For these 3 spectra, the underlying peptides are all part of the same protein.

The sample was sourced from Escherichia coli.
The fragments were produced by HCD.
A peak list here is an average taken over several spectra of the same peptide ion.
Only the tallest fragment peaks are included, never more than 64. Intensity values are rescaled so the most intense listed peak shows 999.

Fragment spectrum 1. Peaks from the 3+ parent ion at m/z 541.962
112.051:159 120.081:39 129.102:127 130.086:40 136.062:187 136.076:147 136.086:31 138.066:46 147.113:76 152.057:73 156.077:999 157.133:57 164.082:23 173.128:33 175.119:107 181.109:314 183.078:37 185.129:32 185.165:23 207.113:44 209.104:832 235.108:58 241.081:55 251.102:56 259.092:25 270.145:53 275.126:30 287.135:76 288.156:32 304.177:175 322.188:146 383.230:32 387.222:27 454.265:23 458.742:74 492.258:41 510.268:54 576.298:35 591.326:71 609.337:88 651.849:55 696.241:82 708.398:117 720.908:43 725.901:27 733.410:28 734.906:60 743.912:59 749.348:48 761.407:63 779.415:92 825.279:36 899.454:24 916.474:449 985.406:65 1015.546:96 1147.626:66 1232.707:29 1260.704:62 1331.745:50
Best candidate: HAISTVVPSRPVSHH [secure]
Peak identities: y1 (156.077) | b2 (209.104) | y8 (916.474) | a2 (181.109) | b3-H2O (304.177) | b3 (322.188) | b7 (708.398) | y9 (1015.546) | b6 (609.337) | y8^2 (458.742) | b6-H2O (591.326) | b14^2 (734.906) | y14^2 (743.912) | internal AI-CO (157.133) | y12^2 (651.849) | b5 (510.268) | internal STV-H2O (270.145) | b13 (1331.745) | y1-H2O (138.066) | b5-H2O (492.258) | internal VVPS (383.230) | internal AI (185.129) | internal STV (288.156) | y2-H2O (275.126) | b14-H2O^2 (725.901) | internal STVV (387.222) | y8-NH3 (899.454)

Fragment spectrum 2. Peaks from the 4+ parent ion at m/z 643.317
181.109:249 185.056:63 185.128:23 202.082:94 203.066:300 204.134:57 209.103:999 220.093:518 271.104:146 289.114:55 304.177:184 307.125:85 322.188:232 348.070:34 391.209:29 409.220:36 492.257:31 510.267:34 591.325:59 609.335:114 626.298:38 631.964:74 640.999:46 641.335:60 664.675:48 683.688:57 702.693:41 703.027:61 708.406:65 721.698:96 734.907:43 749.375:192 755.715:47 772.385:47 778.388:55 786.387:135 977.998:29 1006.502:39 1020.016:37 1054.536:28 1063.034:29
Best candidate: HAISTVVPSRPVSHHSNNAGGGTSSN [secure]
Peak identities: b2 (209.103) | y2 (220.093) | y2-NH3 (203.066) | a2 (181.109) | b3 (322.188) | b3-H2O (304.177) | b6 (609.335) | b22^3 (721.698) | y2-H2O (202.082) | y3 (307.125) | b7 (708.406) | b21^3+i (703.027) | b18^3+i (641.335) | b6-H2O (591.325) | b20^3 (683.688) | y3-H2O (289.114) | b19^3 (664.675) | b18^3 (640.999) | b14^2 (734.907) | b21^3 (702.693) | b4 (409.220) | b5 (510.267) | b5-H2O (492.257) | b4-H2O (391.209) | internal AI (185.128)

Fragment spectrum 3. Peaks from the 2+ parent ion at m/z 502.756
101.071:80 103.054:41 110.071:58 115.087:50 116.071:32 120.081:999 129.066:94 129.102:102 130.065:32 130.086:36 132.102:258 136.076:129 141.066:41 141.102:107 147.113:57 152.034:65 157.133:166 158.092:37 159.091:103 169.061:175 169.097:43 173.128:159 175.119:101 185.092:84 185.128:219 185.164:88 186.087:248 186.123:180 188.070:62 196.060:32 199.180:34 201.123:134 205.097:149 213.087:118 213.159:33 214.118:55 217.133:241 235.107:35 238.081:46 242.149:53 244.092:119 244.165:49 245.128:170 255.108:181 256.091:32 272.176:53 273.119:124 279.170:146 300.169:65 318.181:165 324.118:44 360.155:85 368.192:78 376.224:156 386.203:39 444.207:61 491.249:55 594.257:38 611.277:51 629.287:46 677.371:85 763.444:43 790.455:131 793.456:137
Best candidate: GQSLQDPFL [secure]
Peak identities: immonium F (120.081) | y1 (132.102) | b2 (186.087) | internal PF-CO (217.133) | b3-H2O (255.108) | b2-NH3 (169.061) | internal PF (245.128) | internal SL-CO (173.128) | y3 (376.224) | y2 (279.170) | internal SL (201.123) | b3 (273.119) | internal QD (244.092) | internal DP (213.087) | internal DPF (360.155) | internal DP-CO (185.092) | immonium Q (101.071) | b4-H2O (368.192) | internal SLQD (444.207) | y4 (491.249) | internal LQ (242.149) | b6-H2O (611.277) | b6 (629.287) | b4 (386.203) | a2 (158.092) | b3-NH3 (256.091)

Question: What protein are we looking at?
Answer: RNA-binding protein Hfq (hfq, P0A6X3).

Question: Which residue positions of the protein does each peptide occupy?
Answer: GQSLQDPFL (4-12), HAISTVVPSRPVSHH (57-71), HAISTVVPSRPVSHHSNNAGGGTSSN (57-82).

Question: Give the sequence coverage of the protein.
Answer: Covered: 35 of 102 residues = 34%.